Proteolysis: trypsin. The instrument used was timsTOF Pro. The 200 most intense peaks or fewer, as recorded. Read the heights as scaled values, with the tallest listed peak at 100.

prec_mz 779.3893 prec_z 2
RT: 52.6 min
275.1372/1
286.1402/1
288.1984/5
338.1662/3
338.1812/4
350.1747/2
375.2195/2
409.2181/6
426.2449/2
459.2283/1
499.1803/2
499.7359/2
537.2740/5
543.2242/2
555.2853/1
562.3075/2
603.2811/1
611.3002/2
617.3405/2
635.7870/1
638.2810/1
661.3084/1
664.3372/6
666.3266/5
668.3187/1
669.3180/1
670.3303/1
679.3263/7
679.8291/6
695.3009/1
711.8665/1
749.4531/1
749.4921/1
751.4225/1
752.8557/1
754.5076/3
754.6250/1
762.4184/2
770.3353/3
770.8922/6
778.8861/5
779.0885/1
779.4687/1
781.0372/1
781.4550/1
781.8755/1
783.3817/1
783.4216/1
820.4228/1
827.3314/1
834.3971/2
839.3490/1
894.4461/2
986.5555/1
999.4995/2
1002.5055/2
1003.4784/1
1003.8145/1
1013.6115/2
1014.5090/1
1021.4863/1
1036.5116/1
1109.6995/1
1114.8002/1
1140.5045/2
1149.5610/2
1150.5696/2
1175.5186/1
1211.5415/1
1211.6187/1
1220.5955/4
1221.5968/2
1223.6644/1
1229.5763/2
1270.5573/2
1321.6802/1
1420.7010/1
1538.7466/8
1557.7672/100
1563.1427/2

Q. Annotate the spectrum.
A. 288.1984 (y2) | 338.1812 (b3) | 409.2181 (b4) | 537.2740 (b5) | 635.7870 (b11^2+) | 664.3372 (y5) | 666.3266 (b6) | 670.3303 (y11-H2O^2+) | 679.3263 (y11^2+) | 679.8291 (y11^2+ iso1) | 894.4461 (b8) | 1003.4784 (y8-H2O) | 1021.4863 (y8) | 1149.5610 (y9) | 1150.5696 (y9 iso1) | 1220.5955 (y10) | 1221.5968 (y10 iso1) | 1270.5573 (b11) | 1557.7672 (precursor)

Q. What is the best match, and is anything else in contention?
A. SLHAQEIDFNDIR, probability 99%

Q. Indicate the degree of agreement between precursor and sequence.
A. Calculation gives m/z 779.3864, hence an error of +3.7 ppm.

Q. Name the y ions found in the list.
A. y2, y5, y8, y9, y10 and y11.

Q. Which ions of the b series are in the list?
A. b3, b4, b5, b6, b8 and b11.